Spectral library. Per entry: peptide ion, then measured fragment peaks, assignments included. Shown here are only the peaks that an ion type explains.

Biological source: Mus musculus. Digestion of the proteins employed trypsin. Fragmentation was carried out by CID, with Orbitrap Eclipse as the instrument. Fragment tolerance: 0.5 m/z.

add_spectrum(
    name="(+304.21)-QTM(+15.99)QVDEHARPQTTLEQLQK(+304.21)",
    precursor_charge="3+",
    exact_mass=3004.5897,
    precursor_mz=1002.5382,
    peakList={451.4: (34, "y1"), 927.9: (86, "y13^2"), 983.2: (100, "y14-H2O^2"), 992.2: (94, "y14^2"), 1023.5: (38, "b6"), 1024.3: (19, "b6+i"), 1214.5: (44, "b18^2"), 1246.6: (63, "y8-H2O"), 1287.5: (46, "y19^2")}
)
Estimated confidence: 0.99

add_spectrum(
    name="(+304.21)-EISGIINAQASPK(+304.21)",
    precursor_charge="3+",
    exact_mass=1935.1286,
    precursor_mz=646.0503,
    peakList={274.9: (4, "y2^2"), 418.1: (3, "y5^2"), 451.3: (4, "y1"), 459.6: (4, "b6^2"), 501.3: (2, "y7-H2O^2"), 510.4: (2, "y7^2"), 516.5: (5, "b7^2"), 547.3: (7, "b2"), 548.4: (74, "y2"), 549.3: (12, "y2+i"), 552.0: (34, "b8^2"), 616.0: (15, "b9^2"), 634.3: (12, "b3"), 635.6: (29, "y3"), 651.6: (26, "b10^2"), 688.6: (8, "y4-H2O"), 691.4: (2, "b4"), 695.1: (100, "b11^2"), 706.5: (11, "y4"), 804.7: (15, "b5"), 816.5: (2, "y5-H2O"), 917.6: (12, "b6"), 918.8: (4, "b6+i"), 1031.6: (3, "b7"), 1102.7: (6, "b8"), 1103.8: (2, "b8+i"), 1230.8: (2, "b9"), 1388.8: (1, "b11")}
)
Estimated confidence: 0.99

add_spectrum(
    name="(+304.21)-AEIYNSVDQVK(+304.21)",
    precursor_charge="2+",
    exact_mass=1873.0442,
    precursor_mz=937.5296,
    peakList={451.3: (35, "y1"), 505.3: (40, "b2"), 550.5: (16, "y2"), 618.3: (42, "b3"), 678.4: (61, "y3"), 679.3: (28, "y3+i"), 775.6: (22, "y4-H2O"), 781.6: (13, "b4"), 793.5: (53, "y4"), 867.6: (11, "a5"), 895.4: (14, "b5"), 928.7: (15, "precursor-H2O^2"), 979.8: (37, "y6"), 982.4: (18, "b6"), 1076.6: (20, "y7-NH3"), 1081.5: (32, "b7"), 1093.6: (34, "y7"), 1196.7: (100, "b8"), 1197.5: (19, "b8+i"), 1256.8: (34, "y8"), 1324.7: (24, "b9"), 1395.8: (11, "a10"), 1423.8: (98, "b10"), 1498.9: (25, "y10")}
)
Estimated confidence: 0.99

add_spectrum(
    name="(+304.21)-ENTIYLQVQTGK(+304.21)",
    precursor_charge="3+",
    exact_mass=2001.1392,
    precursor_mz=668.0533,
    peakList={451.4: (33, "y1"), 452.5: (7, "y1+i"), 508.3: (68, "y2"), 519.9: (31, "b6^2"), 548.4: (5, "b2"), 583.8: (29, "b7^2"), 609.6: (28, "y3"), 633.8: (47, "b8^2"), 737.4: (14, "y4"), 739.0: (16, "b10-H2O^2"), 748.0: (100, "b10^2"), 762.4: (10, "b4"), 836.7: (6, "y5"), 1038.6: (6, "b6"), 1166.6: (11, "b7"), 1265.8: (7, "b8"), 1266.7: (5, "b8+i")}
)
Estimated confidence: 0.99